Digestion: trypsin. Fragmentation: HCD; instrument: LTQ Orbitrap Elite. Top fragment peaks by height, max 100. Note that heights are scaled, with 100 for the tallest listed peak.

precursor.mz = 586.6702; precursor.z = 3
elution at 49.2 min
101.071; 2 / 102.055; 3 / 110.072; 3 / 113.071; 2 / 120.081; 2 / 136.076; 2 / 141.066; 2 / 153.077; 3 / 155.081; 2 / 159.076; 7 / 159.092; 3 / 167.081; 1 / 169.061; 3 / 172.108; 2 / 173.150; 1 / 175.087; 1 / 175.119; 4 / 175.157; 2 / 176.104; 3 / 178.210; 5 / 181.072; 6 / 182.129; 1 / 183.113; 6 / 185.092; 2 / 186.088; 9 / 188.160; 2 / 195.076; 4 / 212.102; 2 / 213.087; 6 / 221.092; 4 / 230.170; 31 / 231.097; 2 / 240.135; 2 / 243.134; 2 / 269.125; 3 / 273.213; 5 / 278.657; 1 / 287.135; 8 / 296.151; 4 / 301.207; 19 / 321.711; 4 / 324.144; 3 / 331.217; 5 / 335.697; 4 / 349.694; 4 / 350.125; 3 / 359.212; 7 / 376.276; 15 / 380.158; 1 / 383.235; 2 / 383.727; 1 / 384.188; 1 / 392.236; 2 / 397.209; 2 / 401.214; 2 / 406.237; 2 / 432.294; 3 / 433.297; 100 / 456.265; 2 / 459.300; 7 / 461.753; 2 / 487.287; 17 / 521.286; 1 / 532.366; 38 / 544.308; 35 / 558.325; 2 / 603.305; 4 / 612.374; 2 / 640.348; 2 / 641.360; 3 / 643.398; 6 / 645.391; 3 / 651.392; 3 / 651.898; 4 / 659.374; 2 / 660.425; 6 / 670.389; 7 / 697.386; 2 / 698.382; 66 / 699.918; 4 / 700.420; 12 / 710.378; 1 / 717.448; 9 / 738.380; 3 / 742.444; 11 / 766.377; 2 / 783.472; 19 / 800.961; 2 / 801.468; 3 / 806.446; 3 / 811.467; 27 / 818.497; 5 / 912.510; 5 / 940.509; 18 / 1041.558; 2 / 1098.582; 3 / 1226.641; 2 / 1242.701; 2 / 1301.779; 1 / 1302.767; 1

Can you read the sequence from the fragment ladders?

Precursor at m/z 586.6702 and 3+, hence neutral mass 1756.989 Da.

In the y series, reading runs from the C-terminus and begins at water plus a proton (19.018):
y1 376.276: +357.258 = K(+229.16)
y2 433.297: +57.021 = G
y3 532.366: +99.069 = V
y4 660.425: +128.059 = Q
y5 717.448: +57.023 = G
y6 818.497: +101.049 = T
From the last y ion up to MH+: 939.50 = a gap of unknown composition

Stepping through the b ions from the N-terminus, beginning from a proton (1.007):
b1 301.207: +300.200 = A with the terminal +229.16
b2 487.287: +186.080 = W
b3 544.308: +57.021 = G
b4 641.360: +97.052 = P
b5 698.382: +57.022 = G
b6 811.467: +113.085 = L/I
b7 940.509: +129.042 = E
b8 1041.558: +101.049 = T
b9 1098.582: +57.024 = G
b10 1226.641: +128.059 = Q
From the end of the b ladder to the whole peptide (MH+, less water): 513.34 = a gap that fits K(+229.16) + R (order open)

Match = (tmt)-AWGPGLETGQVGK(tmt), mass (calc.) = 1756.988 Da. The steps do not tell L from I, so the letters chosen there are not shown by the ladders.

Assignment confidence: confident
Interpreted peaks: y2 at 433.297 | b5 at 698.382 | y3 at 532.366 | b3 at 544.308 | tag ion at 230.170 | b6 at 811.467 | b1 at 301.207 | a6 at 783.472 | b7 at 940.509 | b2 at 487.287 | y1 at 376.276 | y5-NH3 at 700.420 | y5 at 717.448 | internal-GQ at 186.088 | internal-TGQ at 287.135 | internal-TG at 159.076 | a5 at 670.389 | y4-NH3 at 643.398 | y4 at 660.425 | internal-ET-H2O at 213.087 | y6 at 818.497 | a1 at 273.213 | a7 at 912.510 | b9 at 1098.582 | b4 at 641.360 | internal-TGQ-H2O at 269.125 | imm(E) at 102.055 | imm(W) at 159.092 | y6-NH3 at 801.468 | b8 at 1041.558 | internal-GP at 155.081 | internal-TG-H2O at 141.066 | internal-PGLE at 397.209 | imm(Q) at 101.071 | internal-LE at 243.134 | b10 at 1226.641 | internal-ET at 231.097 | internal-GPG at 212.102